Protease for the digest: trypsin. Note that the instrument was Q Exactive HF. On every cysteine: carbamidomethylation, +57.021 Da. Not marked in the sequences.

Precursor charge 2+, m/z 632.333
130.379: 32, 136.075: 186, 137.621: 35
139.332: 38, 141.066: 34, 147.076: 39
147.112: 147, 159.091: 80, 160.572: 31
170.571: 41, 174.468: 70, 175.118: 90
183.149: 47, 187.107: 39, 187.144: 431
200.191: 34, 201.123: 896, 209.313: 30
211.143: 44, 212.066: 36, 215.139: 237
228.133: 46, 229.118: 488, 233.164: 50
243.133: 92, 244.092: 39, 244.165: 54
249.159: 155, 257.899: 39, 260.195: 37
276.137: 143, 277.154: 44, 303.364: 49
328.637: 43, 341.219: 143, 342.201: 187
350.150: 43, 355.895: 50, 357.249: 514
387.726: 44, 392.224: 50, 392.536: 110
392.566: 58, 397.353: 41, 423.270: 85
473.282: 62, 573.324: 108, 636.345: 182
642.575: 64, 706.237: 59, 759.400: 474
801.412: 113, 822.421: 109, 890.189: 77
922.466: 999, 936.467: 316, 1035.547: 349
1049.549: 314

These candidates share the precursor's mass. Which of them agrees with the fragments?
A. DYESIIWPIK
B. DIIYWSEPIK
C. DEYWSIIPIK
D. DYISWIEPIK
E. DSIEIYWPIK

Answer B: DIIYWSEPIK.

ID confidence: near certain
Marked peaks: 136.075 [immonium Y], 147.112 [y1], 159.091 [immonium W], 183.149 [int(PI-CO)], 201.123 [a2], 211.143 [int(PI)], 229.118 [b2], 249.159 [int(IY-CO)], 260.195 [y2], 277.154 [int(IY)], 342.201 [b3], 350.150 [int(YW)], 357.249 [y3], 573.324 [y5], 759.400 [y6], 922.466 [y7], 1035.547 [y8]